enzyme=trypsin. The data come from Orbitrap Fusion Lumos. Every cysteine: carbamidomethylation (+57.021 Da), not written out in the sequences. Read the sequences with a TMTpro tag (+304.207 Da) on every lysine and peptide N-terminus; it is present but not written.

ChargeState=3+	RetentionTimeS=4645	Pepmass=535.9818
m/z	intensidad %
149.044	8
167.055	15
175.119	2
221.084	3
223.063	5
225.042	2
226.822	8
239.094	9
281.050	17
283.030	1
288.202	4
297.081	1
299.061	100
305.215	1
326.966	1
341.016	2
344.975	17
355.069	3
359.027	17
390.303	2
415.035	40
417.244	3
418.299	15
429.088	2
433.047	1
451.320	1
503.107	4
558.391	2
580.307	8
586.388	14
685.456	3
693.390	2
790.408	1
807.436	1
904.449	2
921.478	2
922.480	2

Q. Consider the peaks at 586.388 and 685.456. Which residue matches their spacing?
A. Observed 99.068, residue mass 99.068, matched to valine (V).

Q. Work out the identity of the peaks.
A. {"175.119": "y1", "288.202": "y2", "417.244": "y3", "580.307": "y4", "693.390": "y5", "807.436": "y6", "921.478": "y7", "418.299": "b1", "586.388": "b3", "685.456": "b4", "790.408": "y6-NH3", "904.449": "y7-NH3", "390.303": "a1", "558.391": "a3", "305.215": "tag ion", "922.480": "y7 isotope"}

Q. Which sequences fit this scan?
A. {"LPAVNNIYELR": "99%"}

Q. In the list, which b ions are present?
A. b1, b3 and b4.

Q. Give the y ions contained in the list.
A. y1, y2, y3, y4, y5, y6 and y7.

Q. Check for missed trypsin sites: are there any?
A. Missed cleavages: none.